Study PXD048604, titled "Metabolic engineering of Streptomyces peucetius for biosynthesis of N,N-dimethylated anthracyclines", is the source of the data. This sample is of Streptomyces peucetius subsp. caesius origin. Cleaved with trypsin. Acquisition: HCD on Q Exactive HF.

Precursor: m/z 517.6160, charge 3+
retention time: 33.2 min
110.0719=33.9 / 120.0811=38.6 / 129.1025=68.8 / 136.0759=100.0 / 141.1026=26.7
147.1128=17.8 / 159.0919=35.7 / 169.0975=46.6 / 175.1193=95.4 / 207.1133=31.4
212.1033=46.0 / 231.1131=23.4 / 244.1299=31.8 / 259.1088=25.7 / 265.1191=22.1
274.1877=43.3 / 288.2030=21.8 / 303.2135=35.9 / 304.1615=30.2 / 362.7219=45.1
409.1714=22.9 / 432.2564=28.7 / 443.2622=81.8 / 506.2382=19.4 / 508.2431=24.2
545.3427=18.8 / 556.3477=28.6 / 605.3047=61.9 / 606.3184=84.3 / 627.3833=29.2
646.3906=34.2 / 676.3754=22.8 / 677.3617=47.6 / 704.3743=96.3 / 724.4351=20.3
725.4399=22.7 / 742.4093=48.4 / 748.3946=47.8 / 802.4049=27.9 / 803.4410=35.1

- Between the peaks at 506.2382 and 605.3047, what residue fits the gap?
  Delta = 99.0665; match: valine (V) (residue mass 99.0684).

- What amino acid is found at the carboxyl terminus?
  Arginine, i.e. R.

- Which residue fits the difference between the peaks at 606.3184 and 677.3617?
  They sit 71.0433 apart, and that matches alanine (A) (residue mass 71.0371).

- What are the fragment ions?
  175.1193: y1+ +R, 606.3184: y6+, 677.3617: y7+ +A, 748.3946: y8+ +A, 506.2382: b4+, 605.3047: b5+ +V, 704.3743: b6+ +V, 803.4410: b7+ +V, 676.3754: a6+, 136.0759: imm Y

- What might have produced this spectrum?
  RYDAVVVAAGSTVSR
Reliability: 99%
Also possible: none

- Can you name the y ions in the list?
  y1, y6, y7 and y8.